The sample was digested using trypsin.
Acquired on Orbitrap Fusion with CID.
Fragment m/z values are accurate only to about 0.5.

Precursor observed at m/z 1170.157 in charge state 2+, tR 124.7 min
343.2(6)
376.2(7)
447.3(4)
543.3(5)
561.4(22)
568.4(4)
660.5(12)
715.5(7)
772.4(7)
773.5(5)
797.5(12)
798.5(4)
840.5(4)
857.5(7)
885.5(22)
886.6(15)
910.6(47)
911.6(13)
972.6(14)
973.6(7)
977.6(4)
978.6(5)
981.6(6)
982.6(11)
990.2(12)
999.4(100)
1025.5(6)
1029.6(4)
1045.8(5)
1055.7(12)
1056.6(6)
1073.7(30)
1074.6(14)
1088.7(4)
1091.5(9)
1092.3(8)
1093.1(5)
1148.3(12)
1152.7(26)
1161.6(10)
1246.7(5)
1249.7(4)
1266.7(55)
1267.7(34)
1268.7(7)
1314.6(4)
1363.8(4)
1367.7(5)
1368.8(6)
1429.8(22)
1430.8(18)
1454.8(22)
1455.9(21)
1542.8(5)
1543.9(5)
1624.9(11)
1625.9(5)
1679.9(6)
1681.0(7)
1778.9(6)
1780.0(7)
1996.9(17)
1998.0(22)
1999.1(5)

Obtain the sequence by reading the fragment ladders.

The precursor's neutral mass is 2338.299 Da, given m/z 1170.157 and charge 2+.

Start at 19.018 (water plus a proton) and follow the y series from the C-terminus:
y1 376.2: +357.2 = K(+229.16)
y2 447.3: +71.1 = A
y3 561.4: +114.1 = N
y4 660.5: +99.1 = V
y5 797.5: +137.0 = H
y6 910.6: +113.1 = L/I
y7 1025.5: +114.9 = D
y(n) 1266.7: +241.2 = a gap that may be L/I + Q (this step gives no order)
y(n) 1367.7: +101.0 = T
y(n) 1454.8: +87.1 = S
y(n) 1624.9: +170.1 = a gap that may be A + V, or G + L/I (this step gives no order)
y(n) 1996.9: +372.0 = perhaps W + W
Mass difference, last y ion to MH+: 342.4 = L/I with the terminal +229.16

b series, read from the N-terminus, starting from a proton (1.007):
b1 343.2: +342.2 = L/I with the terminal +229.16
b3 568.4: +225.2 = a gap that may be P + Q (this step gives no order)
b4 715.5: +147.1 = F
b5 772.4: +56.9 = G
b6 885.5: +113.1 = L/I
b7 972.6: +87.1 = S
b8 1073.7: +101.1 = T
b(n) 1429.8: +356.1 = a stretch that the mass alone does not identify
b(n) 1542.8: +113.0 = L/I
b(n) 1679.9: +137.1 = H
b(n) 1778.9: +99.0 = V
Interval from the last b ion to the full peptide (MH+ less H2O): 542.4 = a stretch that the mass alone does not identify

Putting the steps together: [TMT6plex]-L[225.2 Da]FGLST[241.2 Da]DLHVNAK[TMT6plex]. This is not a full sequence. Each L may be isoleucine.

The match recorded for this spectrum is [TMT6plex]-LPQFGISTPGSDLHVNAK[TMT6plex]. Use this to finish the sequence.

225.2: PQ, 225.111 by calculation
241.2: PGS, 241.106 by calculation
Total: 2338.305 Da calculated, 2338.299 Da from the precursor.

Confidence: 0.99
Fragment matches: 343.2 [b1], 376.2 [y1], 447.3 [y2], 543.3 [y3-18], 561.4 [y3], 568.4 [b3], 660.5 [y4], 715.5 [b4], 772.4 [b5], 773.5 [b5+i], 797.5 [y5], 798.5 [y5+i], 840.5 [b14^2], 857.5 [a6], 885.5 [b6], 910.6 [y6], 911.6 [y6+i], 972.6 [b7], 973.6 [b7+i], 982.6 [b17^2], 990.2 [y17-18^2], 999.4 [y17^2], 1025.5 [y7], 1055.7 [b8-18], 1073.7 [b8], 1074.6 [b8+i], 1152.7 [b9-18], 1249.7 [y10-17], 1266.7 [y10], 1267.7 [y10+i], 1367.7 [y11], 1429.8 [b12], 1430.8 [b12+i], 1454.8 [y12], 1455.9 [y12+i], 1542.8 [b13], 1543.9 [b13+i], 1624.9 [y14], 1625.9 [y14+i], 1679.9 [b14], 1681.0 [b14+i], 1778.9 [b15], 1780.0 [b15+i], 1996.9 [y17], 1998.0 [y17+i]